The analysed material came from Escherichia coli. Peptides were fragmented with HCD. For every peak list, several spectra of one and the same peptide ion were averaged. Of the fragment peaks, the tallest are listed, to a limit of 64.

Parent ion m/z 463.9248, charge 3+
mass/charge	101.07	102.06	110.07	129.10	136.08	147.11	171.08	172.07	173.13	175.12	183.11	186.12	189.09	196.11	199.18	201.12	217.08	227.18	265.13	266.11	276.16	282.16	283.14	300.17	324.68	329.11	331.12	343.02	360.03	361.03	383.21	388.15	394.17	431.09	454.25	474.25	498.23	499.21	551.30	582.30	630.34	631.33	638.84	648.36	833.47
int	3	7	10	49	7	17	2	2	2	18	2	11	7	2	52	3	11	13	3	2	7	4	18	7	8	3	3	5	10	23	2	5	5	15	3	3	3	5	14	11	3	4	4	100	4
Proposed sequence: ILSENGKPPAAHR
ID confidence: very strong
Molecular formula: C60H100N20O18
Share of listed intensity explained: 63%
Bond coverage: 8 of 12
Protein match: Multicopper oxidase CueO (cueO, P36649)
Residues: 454-466
Taxon: Escherichia coli
Peak identities:
175.12	y1
383.21	y3
454.25	y4
551.30	y5
276.16	y5 2+
648.36	y6
324.68	y6 2+
833.47	y8
582.30	y11 2+
638.84	y12 2+
227.18	b2
631.33	y6-NH3
199.18	a2
172.07	int. NG
173.13	int. LS-CO
183.11	int. LS-H2O
186.12	int. GK
189.09	int. SE-CO
201.12	int. LS
217.08	int. SE
300.17	int. NGK
331.12	int. SEN
388.15	int. SENG
102.06	imm(E)
110.07	imm(H)